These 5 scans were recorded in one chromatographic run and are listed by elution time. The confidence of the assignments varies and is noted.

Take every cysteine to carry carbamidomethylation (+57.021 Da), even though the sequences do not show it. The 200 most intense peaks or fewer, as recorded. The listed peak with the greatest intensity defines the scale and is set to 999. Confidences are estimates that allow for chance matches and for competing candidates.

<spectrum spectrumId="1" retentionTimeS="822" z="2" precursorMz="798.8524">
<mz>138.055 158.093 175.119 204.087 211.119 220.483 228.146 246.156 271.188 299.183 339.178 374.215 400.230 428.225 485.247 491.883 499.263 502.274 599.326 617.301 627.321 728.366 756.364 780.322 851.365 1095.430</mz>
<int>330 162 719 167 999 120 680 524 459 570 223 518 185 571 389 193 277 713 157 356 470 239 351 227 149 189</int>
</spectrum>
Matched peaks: 158.09 (y1-NH3); 175.12 (y1); 211.12 (b2-NH3); 228.15 (b2); 246.16 (y2); 271.19 (a3); 299.18 (b3); 374.22 (y3); 400.23 (a4); 428.23 (b4); 485.25 (y4-NH3); 499.26 (b5); 502.27 (y4); 599.33 (a6); 617.30 (y5); 627.32 (b6); 780.32 (b7); 851.37 (b8); 1095.43 (b10)
Best hit: ARAEAQEAEDQQAR + an aluminium ion in place of three protons (+23.958 Da) (site open)
Certainty: 0.90

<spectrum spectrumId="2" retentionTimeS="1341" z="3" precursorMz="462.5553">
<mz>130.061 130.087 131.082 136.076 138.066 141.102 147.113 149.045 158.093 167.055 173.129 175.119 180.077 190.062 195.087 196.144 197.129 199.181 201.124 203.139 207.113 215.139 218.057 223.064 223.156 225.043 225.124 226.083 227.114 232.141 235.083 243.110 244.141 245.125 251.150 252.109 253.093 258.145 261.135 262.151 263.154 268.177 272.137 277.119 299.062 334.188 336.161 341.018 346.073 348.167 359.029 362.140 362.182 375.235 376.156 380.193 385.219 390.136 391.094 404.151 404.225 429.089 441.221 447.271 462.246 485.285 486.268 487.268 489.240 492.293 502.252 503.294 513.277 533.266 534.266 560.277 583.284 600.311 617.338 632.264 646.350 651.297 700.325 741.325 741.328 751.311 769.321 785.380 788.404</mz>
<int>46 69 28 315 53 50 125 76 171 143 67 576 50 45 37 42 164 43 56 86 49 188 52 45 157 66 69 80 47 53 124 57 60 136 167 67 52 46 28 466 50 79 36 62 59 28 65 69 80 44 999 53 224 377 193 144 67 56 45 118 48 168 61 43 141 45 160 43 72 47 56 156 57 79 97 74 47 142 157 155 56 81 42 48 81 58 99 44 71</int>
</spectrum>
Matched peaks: 158.09 (y1-NH3); 175.12 (y1); 244.14 (y2-H2O); 245.13 (y2-NH3); 262.15 (y2); 263.15 (y2+i); 375.24 (y3); 376.16 (a3); 404.15 (b3); 485.29 (y4-H2O); 486.27 (y4-NH3); 487.27 (y4-NH3+i); 503.29 (y4); 600.31 (y5-NH3); 617.34 (y5); 632.26 (b5); 741.33 (a6); 751.31 (b6-H2O); 769.32 (b6)
Best hit: ELHLDHNQISR plus an aluminium ion in place of three protons (+23.958 Da), site not determined
Certainty: 0.90

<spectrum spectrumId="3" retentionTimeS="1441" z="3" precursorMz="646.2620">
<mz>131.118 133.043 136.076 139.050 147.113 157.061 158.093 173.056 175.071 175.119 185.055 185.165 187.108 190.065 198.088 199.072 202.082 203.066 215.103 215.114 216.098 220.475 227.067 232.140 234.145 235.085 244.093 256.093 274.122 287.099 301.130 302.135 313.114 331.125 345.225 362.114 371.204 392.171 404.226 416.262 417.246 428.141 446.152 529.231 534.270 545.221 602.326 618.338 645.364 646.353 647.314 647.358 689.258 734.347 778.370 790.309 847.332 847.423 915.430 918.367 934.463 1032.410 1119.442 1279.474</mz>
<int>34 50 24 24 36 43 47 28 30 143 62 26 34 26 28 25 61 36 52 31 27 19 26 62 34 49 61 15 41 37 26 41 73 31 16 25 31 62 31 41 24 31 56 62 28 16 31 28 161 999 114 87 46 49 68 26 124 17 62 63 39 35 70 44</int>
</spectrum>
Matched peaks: 133.04 (C(cam) immonium); 158.09 (y1-NH3); 175.07 (a2); 175.12 (y1); 185.06 (b2-H2O); 187.11 (int(DV-CO)); 198.09 (int(SQ-H2O)); 202.08 (int(SN)); 203.07 (b2); 215.10 (int(DV)); 215.11 (y2-NH3); 216.10 (int(SQ)); 232.14 (y2); 244.09 (int(QD)); 274.12 (int(IC)); 313.11 (b3-H2O); 331.13 (b3); 362.11 (int(CSN)); 392.17 (y3); 428.14 (b4-H2O); 446.15 (b4); 529.23 (y4); 545.22 (b5); 689.26 (y5); 790.31 (y6); 847.33 (y7); 918.37 (y8); 1032.41 (y9); 1119.44 (y10); 1279.47 (y11)
Best hit: N(+0.98)SQDVICSNAGTCHCGR
Certainty: 0.90
Other candidates: NSQ(+0.98)DVICSNAGTCHCGR (prob. 0.10)
Calculated mass: 1935.7622 Da
Precursor error: +1.0 ppm

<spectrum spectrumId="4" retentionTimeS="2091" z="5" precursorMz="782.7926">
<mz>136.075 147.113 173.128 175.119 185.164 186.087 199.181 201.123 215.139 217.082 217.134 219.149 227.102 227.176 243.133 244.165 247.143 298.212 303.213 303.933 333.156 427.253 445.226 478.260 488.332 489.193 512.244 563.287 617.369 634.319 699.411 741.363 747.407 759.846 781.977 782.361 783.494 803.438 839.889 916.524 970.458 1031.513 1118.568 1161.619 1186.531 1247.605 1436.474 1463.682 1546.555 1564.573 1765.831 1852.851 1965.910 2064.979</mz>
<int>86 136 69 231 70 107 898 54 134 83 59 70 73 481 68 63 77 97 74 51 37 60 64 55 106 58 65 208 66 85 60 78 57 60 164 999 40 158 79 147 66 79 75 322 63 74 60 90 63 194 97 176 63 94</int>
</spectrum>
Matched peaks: 173.13 (int(LS-CO)); 175.12 (y1); 186.09 (int(GQ)); 199.18 (a2); 201.12 (int(LS)); 217.08 (int(SE)); 219.15 (int(FV-CO)); 227.18 (b2); 247.14 (int(FV)); 298.21 (b3); 303.21 (y2); 333.16 (int(GQF)); 488.33 (y4); 617.37 (y5); 699.41 (b7); 803.44 (y7); 839.89 (y15²⁺); 916.52 (y8); 1118.57 (y10); 1247.61 (y11); 1463.68 (y13); 1765.83 (y16); 1852.85 (y17); 1965.91 (y18); 2064.98 (y19)
Best hit: LIAASSRPNQASSEGQFVVLSSSQSEESDLGEEGKKR at M+2
Certainty: 0.80
Other candidates: other (prob. 0.20)

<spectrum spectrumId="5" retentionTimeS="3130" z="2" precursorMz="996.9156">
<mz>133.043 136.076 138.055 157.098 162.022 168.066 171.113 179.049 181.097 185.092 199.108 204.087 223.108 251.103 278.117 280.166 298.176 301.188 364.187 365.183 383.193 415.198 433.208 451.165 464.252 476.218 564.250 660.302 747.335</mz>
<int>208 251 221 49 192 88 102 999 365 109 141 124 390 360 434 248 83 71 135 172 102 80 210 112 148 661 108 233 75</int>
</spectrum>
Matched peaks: 133.04 (C(cam) immonium); 136.08 (Y immonium); 157.10 (int(VG)); 171.11 (int(PT-CO)); 179.05 (y1); 181.10 (int(PT-H2O)); 185.09 (int(SP)); 199.11 (int(PT)); 223.11 (a2); 251.10 (b2); 278.12 (y2); 280.17 (int(PTV-H2O)); 298.18 (int(PTV)); 364.19 (b3); 383.19 (int(PSPT)); 433.21 (b4-H2O); 476.22 (y4); 564.25 (b5-H2O); 660.30 (y6); 747.34 (y7)
Best hit: SYLSMVGSCCTSPSPTVC
Certainty: 0.90
Calculated mass: 1991.8097 Da
Precursor error: +3.5 ppm
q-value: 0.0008
Specificity: one end was not made by the enzyme

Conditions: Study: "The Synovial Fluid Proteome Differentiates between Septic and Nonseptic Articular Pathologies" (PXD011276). The sample derives from Equus caballus. The study profiles the equine synovial fluid proteome to find protein markers that separate septic from non-septic joint disease, and osteoarthritis from osteochondrosis. Synovial fluid from clinically diagnosed horses and from healthy abattoir joints was compared by label-free quantitative proteomics. The runs here cover the healthy, osteoarthritis and osteochondrosis groups. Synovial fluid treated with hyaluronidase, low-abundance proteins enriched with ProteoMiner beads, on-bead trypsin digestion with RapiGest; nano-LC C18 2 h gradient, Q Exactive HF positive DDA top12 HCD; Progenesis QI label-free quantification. Conditions of this sample: material: synovial fluid; health: healthy; collection: post mortem, abattoir; extract: ProteoMiner low-abundance protein enrichment, on-bead tryptic digest. Protease used: trypsin.